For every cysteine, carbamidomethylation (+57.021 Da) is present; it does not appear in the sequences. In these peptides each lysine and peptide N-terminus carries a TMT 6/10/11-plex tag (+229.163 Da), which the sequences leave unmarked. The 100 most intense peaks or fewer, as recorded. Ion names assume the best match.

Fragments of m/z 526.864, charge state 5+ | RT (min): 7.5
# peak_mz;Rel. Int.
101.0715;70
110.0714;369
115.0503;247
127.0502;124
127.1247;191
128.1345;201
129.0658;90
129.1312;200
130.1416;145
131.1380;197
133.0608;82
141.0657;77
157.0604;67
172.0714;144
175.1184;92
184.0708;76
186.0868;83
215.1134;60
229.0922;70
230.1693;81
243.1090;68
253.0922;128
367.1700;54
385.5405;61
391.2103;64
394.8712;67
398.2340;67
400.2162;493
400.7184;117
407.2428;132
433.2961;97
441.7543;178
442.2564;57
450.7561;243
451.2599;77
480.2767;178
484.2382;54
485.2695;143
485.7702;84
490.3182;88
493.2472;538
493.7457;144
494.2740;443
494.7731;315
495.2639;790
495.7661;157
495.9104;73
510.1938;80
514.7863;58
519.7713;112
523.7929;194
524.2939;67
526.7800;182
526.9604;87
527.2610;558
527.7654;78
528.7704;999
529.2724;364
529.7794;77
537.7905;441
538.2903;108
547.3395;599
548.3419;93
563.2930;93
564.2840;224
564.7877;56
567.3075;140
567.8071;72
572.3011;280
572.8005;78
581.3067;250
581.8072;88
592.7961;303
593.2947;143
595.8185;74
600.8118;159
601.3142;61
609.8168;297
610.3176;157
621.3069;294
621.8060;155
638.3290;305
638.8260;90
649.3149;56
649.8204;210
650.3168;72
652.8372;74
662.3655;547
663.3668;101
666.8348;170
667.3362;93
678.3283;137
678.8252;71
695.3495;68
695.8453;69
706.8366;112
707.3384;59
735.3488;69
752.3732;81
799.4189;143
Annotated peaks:
y2 +GK	433.2961
y3 +G	490.3182
y4 +G	547.3395
y5 +D	662.3655
y6 +H	799.4189
y6^2	400.2162
y8^2 +GE	493.2472
y9^2 +A	528.7704
y10^2 +A	564.2840
y11^2 +G	592.7961
y12^2 +G	621.3069
y13^2 +G	649.8204
y14^2 +G	678.3283
y15^2 +G	706.8366
y16^2 +G	735.3488
b6^2	407.2428
b7^2 +S	450.7561
b8^2 +S	494.2740
b9^2 +S	537.7905
b10^2 +S	581.3067
b11^2 +G	609.8168
b12^2 +G	638.3290
b13^2 +G	666.8348
b14^2 +G	695.3495
b16^2 +GG	752.3732
y6-H2O^2	391.2103
y8-H2O^2	484.2382
b6-H2O^2	398.2340
b7-H2O^2	441.7543
b8-H2O^2	485.2695
b10-H2O^2	572.3011
b11-H2O^2	600.8118
int GA-CO	101.0715
int GG	115.0503
int GA	129.0658
int GGG	172.0714
int GGA	186.0868
int GGGG	229.0922
int GGGA	243.1090
int HD	253.0922
H immonium	110.0714
intact tag	230.1693
reporter ion	127.1247
reporter ion	128.1345
reporter ion	129.1312
reporter ion	130.1416
reporter ion	131.1380
y6^2 13C	400.7184
b7-H2O^2 13C	442.2564
b7^2 13C	451.2599
b8-H2O^2 13C	485.7702
y8^2 13C	493.7457
b8^2 13C	494.7731
y9^2 13C	529.2724
b9^2 13C	538.2903
y4 13C	548.3419
y10^2 13C	564.7877
b10-H2O^2 13C	572.8005
b10^2 13C	581.8072
y11^2 13C	593.2947
b11-H2O^2 13C	601.3142
b11^2 13C	610.3176
y12^2 13C	621.8060
b12^2 13C	638.8260
y13^2 13C	650.3168
y5 13C	663.3668
b13^2 13C	667.3362
y14^2 13C	678.8252
b14^2 13C	695.8453
y15^2 13C	707.3384
Peptide call: RPGSVSSSSSGGGGGGAAGEHDGGGK (0.99)
Modified residues: only the fixed ones
Theoretical neutral mass: 2629.2846 Da
Share of listed intensity explained: 77%
Backbone bonds with an ion: 18 of 25
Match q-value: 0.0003
Source protein: Interferon regulatory factor 2 binding protein 2 (IRF2BP2, A0A8V0XZF3)
Neutral mass: 2629.284 Da
Order not shown by the fragments: R1-S6, G19-E20, G25-K26

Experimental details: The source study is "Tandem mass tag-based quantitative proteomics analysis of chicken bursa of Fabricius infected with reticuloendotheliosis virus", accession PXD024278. The sample is from Gallus gallus. Sample details: strain: specific-pathogen-free chicken; material: bursa of Fabricius; fraction: 8. The digest was prepared with trypsin. Recorded with HCD fragmentation (instrument: Q Exactive Plus).